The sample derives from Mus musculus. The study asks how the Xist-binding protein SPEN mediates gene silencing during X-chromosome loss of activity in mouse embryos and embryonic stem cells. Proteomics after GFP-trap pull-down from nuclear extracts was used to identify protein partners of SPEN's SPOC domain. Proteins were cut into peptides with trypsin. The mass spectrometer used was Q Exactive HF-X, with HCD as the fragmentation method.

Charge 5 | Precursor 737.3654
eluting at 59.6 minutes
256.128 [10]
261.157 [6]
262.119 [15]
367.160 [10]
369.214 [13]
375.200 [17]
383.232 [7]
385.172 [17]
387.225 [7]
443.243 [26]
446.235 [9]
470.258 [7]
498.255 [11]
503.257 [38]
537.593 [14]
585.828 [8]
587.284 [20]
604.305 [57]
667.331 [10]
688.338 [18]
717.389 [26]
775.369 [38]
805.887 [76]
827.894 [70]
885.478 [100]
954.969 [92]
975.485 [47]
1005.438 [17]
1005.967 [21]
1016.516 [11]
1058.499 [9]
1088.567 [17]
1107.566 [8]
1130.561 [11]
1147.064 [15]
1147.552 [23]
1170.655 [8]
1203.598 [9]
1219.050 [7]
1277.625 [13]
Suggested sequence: KLNTHNRNEPEYNIGQPGTEIFNMPAITGAGGGGK
Estimated probability: 90%
Mods: none; Molecular formula: C158H248N48O52S; Calculated monoisotopic mass: 3681.7958 Da; Intensity explained: 66%; Bonds covered: 15 of 34; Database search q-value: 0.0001; From protein: Nuclear receptor co-repressor 2 (Ncor2, F6YAU7); Location: 187-221; Taxon: Mus musculus; Neutral mass: 3681.791 Da; Order not fixed by the main ion series: K1-E9, P10-E11, Y12-N13, I14-Q16, P17-G18, T19-I21, P25-A26, G33-K35
Identified fragments: 256.128: internal PGT, 261.157: y3, 262.119: internal FN, 375.200: y5, 383.232: internal PAIT, 385.172: internal PGTE, 443.243: y11++, 446.235: y6, 498.255: internal PGTEI, 503.257: y7, 537.593: b13+++, 587.284: y8-NH3, 604.305: y8, 667.331: b11++, 688.338: b18+++, 717.389: y9, 805.887: b13++, 885.478: y11, 954.969: b16++, 1016.516: y12, 1107.566: b9, 1130.561: y13, 1203.598: b21++, 1277.625: y14
Further peaks fit a co-eluting peptide: SVSLLSLSTPNSNR, 2+, precursor 737.90. Ions: 387.225: b4, 775.369: y7, 975.485: y9, 1088.567: y10